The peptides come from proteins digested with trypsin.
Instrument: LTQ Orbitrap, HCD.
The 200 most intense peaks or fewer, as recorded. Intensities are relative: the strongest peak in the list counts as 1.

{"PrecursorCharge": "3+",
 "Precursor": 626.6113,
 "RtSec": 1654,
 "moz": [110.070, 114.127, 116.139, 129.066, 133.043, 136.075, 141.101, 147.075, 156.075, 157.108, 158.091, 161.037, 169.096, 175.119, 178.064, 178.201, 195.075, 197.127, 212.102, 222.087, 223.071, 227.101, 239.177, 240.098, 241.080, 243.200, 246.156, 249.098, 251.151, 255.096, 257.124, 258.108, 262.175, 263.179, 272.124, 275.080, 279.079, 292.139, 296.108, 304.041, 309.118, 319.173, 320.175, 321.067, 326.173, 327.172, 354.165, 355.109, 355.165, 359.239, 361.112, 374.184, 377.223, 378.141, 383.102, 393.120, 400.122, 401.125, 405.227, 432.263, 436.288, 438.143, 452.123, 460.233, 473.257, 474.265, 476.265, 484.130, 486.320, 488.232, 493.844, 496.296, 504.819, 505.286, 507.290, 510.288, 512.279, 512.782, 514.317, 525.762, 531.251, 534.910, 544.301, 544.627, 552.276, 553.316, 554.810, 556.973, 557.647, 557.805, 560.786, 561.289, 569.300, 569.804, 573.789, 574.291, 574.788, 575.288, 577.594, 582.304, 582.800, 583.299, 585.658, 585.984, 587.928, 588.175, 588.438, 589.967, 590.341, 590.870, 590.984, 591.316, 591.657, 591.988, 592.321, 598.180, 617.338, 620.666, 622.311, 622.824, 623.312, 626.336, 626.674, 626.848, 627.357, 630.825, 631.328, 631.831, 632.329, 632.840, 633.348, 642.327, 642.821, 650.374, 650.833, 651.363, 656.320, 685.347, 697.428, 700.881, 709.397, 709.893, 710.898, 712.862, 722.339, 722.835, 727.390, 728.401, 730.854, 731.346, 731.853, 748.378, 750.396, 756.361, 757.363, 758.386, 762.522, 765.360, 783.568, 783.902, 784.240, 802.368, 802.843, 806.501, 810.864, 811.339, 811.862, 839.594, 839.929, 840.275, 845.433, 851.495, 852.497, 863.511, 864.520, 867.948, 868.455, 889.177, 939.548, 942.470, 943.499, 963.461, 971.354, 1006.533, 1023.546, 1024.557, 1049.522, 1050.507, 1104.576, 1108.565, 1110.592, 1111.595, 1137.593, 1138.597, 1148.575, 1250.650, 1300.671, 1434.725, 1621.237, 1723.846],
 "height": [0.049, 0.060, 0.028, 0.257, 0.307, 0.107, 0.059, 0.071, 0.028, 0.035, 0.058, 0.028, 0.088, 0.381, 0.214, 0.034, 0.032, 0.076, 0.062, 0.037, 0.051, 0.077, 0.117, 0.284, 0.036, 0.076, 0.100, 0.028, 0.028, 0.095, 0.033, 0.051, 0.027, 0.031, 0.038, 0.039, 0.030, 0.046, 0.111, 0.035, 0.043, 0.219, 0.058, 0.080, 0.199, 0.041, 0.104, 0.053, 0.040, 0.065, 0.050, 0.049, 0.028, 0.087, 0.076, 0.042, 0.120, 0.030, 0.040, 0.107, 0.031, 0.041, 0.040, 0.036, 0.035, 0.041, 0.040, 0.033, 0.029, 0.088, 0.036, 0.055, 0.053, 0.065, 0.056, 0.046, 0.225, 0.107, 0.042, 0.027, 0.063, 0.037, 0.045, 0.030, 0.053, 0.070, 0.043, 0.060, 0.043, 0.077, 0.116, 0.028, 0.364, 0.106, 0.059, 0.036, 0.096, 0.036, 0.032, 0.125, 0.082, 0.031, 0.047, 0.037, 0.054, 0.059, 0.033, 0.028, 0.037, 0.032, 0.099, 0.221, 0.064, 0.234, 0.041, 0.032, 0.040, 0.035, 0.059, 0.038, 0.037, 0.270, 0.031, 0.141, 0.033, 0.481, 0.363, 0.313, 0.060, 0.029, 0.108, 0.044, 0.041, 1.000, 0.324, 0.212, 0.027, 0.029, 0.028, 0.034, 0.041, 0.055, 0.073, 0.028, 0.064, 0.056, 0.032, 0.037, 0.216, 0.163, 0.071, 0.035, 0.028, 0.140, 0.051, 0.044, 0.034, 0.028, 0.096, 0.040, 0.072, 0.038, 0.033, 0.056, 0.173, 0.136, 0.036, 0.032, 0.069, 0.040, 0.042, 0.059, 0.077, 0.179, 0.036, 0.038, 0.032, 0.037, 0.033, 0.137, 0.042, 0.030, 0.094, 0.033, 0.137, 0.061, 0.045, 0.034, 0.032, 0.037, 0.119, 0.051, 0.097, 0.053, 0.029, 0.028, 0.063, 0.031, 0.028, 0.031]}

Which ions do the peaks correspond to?
immonium H	110.070
immonium C(cam)	133.043
immonium Y	136.075
y1-18	157.108
y1-17	158.091
y1	175.119
b2-18	240.098
b2-17	241.080
y2	246.156
int. HL	251.151
b2	258.108
int. NC[+57.0215]	275.080
int. PGH	292.139
int. C[+57.0215]C[+57.0215]	321.067
y3	359.239
int. C[+57.0215]GK[+28.0313]	374.184
int. PGHL	405.227
y8(2+)	432.263
int. C[+57.0215]YN	438.143
int. PGHLA	476.265
int. C[+57.0215]C[+57.0215]Y	484.130
int. NC[+57.0215]GK[+28.0313]	488.232
y4	496.296
y9(2+)	512.279
y9(2+) M+1	512.782
y5	553.316
y10-17(2+)	560.786
y10-17(2+) M+1	561.289
y10(2+)	569.300
y10(2+) M+1	569.804
y6-17	633.348
y11-17(2+)	642.327
y6	650.374
y11(2+)	650.833
y12-17(2+)	722.339
y12-17(2+) M+1	722.835
y12(2+)	730.854
y7	806.501
y13(2+)	810.864
y8	863.511
y8 M+1	864.520
y9-17	1006.533
y9	1023.546
y9 M+1	1024.557
y10	1137.593
y10 M+1	1138.597
y11	1300.671

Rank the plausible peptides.
EQC[+57.0215]C[+57.0215]YNC[+57.0215]GK[+28.0313]PGHLAR (90%)

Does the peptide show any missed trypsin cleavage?
Missed cleavages: none.